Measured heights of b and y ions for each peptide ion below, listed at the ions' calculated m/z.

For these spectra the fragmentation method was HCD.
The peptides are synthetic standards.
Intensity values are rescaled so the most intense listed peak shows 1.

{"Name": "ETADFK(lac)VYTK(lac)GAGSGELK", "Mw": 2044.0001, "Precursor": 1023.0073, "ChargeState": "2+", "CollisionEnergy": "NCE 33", "peak_list": [[147.113, 0.12, "y1"], [231.098, 0.04, "b2"], [260.197, 0.13, "y2"], [417.162, 0.08, "b4"], [446.261, 0.13, "y4"], [533.293, 0.09, "y5"], [564.230, 0.09, "b5"], [590.314, 0.27, "y6"], [661.352, 0.17, "y7"], [718.373, 0.63, "y8"], [764.346, 0.14, "b6"], [863.415, 0.05, "b7"], [918.489, 0.30, "y9"], [1019.537, 0.47, "y10"], [1182.600, 1.00, "y11"], [1281.668, 0.61, "y12"], [1481.785, 0.25, "y13"], [1628.853, 0.06, "y14"]]}

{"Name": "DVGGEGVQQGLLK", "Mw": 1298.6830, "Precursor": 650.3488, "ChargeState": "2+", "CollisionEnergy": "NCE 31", "peak_list": [[147.113, 1.00, "y1"], [215.103, 0.74, "b2"], [260.197, 0.23, "y2"], [272.124, 0.18, "b3"], [329.146, 0.15, "b4"], [373.281, 0.09, "y3"], [430.302, 0.22, "y4"], [458.188, 0.11, "b5"], [486.280, 0.05, "y9^2"], [515.210, 0.17, "b6"], [543.301, 0.01, "y11^2"], [558.361, 0.17, "y5"], [686.420, 0.45, "y6"], [742.337, 0.03, "b8"], [785.488, 0.19, "y7"], [842.509, 0.70, "y8"], [870.395, 0.06, "b9"], [927.417, 0.02, "b10"], [971.552, 0.14, "y9"], [1028.573, 0.22, "y10"], [1085.595, 0.99, "y11"], [1153.585, 0.01, "b12"]]}

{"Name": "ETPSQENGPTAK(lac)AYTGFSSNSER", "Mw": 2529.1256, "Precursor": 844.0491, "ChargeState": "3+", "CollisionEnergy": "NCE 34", "peak_list": [[175.119, 0.16, "y1"], [231.098, 0.03, "b2"], [304.162, 0.03, "y2"], [391.194, 0.04, "y3"], [442.199, 0.11, "y8^2"], [505.237, 0.06, "y4"], [543.241, 0.01, "b5"], [592.269, 0.13, "y5"], [679.301, 0.39, "y6"], [786.326, 0.04, "b7"], [826.369, 0.27, "y7"], [843.348, 0.03, "b8"], [844.400, 1.00, "y15^2"], [883.390, 0.88, "y8"], [940.401, 0.02, "b9"], [984.438, 0.65, "y9"], [1041.448, 0.02, "b10"], [1112.485, 0.10, "b11"], [1147.501, 0.48, "y10"], [1150.525, 0.02, "y21^2"], [1218.539, 0.36, "y11"], [1383.639, 0.02, "b13"], [1418.655, 0.10, "y12"], [1489.692, 0.02, "y13"]]}

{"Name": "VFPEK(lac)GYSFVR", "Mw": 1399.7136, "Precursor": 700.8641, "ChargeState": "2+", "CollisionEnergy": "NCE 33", "peak_list": [[175.119, 0.59, "y1"], [247.144, 0.08, "b2"], [344.197, 1.00, "b3"], [421.256, 0.07, "y3"], [508.288, 0.10, "y4"], [577.796, 0.82, "y9^2"], [651.330, 0.06, "y10^2"], [671.351, 0.10, "y5"], [728.373, 0.41, "y6"], [928.489, 0.48, "y7"], [1057.531, 0.19, "y8"], [1154.584, 0.64, "y9"]]}

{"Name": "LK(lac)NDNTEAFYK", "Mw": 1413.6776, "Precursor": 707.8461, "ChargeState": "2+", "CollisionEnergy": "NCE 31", "peak_list": [[147.113, 0.93, "y1"], [310.176, 0.43, "y2"], [314.207, 0.92, "b2"], [379.690, 0.03, "y6^2"], [428.250, 0.28, "b3"], [457.245, 0.30, "y3"], [528.282, 0.38, "y4"], [553.262, 0.13, "b9^2"], [651.304, 0.22, "y10^2"], [657.320, 0.07, "b5"], [657.324, 0.07, "y5"], [758.372, 0.71, "y6"], [872.415, 0.21, "y7"], [987.442, 0.21, "y8"], [1101.485, 1.00, "y9"], [1301.601, 0.03, "y10"]]}

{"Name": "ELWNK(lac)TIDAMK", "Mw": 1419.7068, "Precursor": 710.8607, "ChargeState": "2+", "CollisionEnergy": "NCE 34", "peak_list": [[147.113, 0.53, "y1"], [243.134, 0.78, "b2"], [278.153, 0.29, "y2"], [349.190, 0.45, "y3"], [429.213, 0.07, "b3"], [439.736, 0.04, "y7^2"], [464.217, 0.64, "y4"], [543.256, 0.07, "b4"], [572.288, 0.09, "b9^2"], [577.301, 0.38, "y5"], [589.797, 0.06, "y9^2"], [678.349, 1.00, "y6"], [878.465, 0.54, "y7"], [992.508, 0.87, "y8"], [1143.568, 0.08, "b9"], [1178.587, 0.37, "y9"]]}

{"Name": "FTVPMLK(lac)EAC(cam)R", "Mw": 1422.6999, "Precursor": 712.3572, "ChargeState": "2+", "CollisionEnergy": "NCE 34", "peak_list": [[175.119, 1.00, "y1"], [249.123, 0.91, "b2"], [445.245, 0.10, "b4"], [445.246, 0.10, "b7^2"], [689.369, 0.04, "b6"], [889.485, 0.03, "b7"]]}

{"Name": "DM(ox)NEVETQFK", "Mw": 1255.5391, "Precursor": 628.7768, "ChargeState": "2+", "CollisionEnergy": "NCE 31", "peak_list": [[147.113, 0.78, "y1"], [263.070, 0.72, "b2"], [294.181, 0.48, "y2"], [326.669, 0.01, "y5^2"], [376.203, 0.09, "y6^2"], [377.113, 0.27, "b3"], [422.240, 0.21, "y3"], [506.155, 0.34, "b4"], [523.287, 0.59, "y4"], [571.263, 0.03, "y9^2"], [605.224, 0.01, "b5"], [652.330, 0.86, "y5"], [734.266, 0.04, "b6"], [751.398, 1.00, "y6"], [880.441, 0.34, "y7"], [994.484, 0.73, "y8"], [1110.441, 0.18, "b9"], [1141.519, 0.02, "y9"]]}